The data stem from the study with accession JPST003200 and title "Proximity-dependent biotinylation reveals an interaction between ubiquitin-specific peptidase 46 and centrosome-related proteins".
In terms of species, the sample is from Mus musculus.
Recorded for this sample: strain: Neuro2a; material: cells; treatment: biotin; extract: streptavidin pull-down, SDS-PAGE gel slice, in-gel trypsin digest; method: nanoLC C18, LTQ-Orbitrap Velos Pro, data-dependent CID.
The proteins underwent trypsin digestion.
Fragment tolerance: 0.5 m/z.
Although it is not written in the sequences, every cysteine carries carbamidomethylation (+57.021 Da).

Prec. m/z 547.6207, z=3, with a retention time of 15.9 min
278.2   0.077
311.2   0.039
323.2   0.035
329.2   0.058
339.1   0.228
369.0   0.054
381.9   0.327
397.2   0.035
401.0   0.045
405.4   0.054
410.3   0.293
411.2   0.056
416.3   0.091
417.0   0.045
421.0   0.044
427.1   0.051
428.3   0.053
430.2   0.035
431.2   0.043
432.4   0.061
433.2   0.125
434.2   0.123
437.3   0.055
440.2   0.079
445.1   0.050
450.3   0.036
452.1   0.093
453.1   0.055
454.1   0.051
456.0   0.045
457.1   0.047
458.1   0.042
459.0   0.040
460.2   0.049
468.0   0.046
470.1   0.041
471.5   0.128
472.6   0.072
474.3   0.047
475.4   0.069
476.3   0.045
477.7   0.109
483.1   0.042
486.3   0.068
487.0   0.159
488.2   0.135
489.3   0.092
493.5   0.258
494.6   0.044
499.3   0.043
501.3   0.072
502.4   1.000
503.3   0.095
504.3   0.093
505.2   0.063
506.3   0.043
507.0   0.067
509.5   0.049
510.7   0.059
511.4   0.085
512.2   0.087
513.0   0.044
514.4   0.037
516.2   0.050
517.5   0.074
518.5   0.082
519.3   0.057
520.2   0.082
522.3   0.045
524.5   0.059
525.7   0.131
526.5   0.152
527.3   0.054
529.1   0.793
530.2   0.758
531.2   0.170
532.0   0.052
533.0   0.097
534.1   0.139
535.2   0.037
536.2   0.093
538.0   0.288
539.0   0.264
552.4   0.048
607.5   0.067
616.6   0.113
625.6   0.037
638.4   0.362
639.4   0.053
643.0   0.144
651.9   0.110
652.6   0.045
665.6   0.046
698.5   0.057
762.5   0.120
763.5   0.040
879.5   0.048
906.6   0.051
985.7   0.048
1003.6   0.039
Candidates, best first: {"[Gln->pyro-Glu]-QVQAEVPGSPIFVMR": "99%"}
Mods: cyclisation to pyroglutamate on the N-terminus; Formula: C74H117N19O21S; Matched intensity: 33%; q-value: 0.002; Taxon: Mus musculus; Order not fixed by the main ion series: Q1-Q3, E5-V6, G8-S9, P10-I11, V13-R15
Ions assigned: {"405.4": "y3", "552.4": "y4", "762.5": "y6", "381.9": "y6++", "906.6": "y8", "1003.6": "y9", "502.4": "y9++", "616.6": "y11++", "651.9": "y12++", "339.1": "b3", "410.3": "b4", "638.4": "b6", "879.5": "b9", "416.3": "y7-H2O++", "493.5": "y9-H2O++", "643.0": "y12-H2O++", "522.3": "b5-NH3", "311.2": "a3", "411.2": "b4 iso1", "639.4": "b6 iso1", "763.5": "y6 iso1"}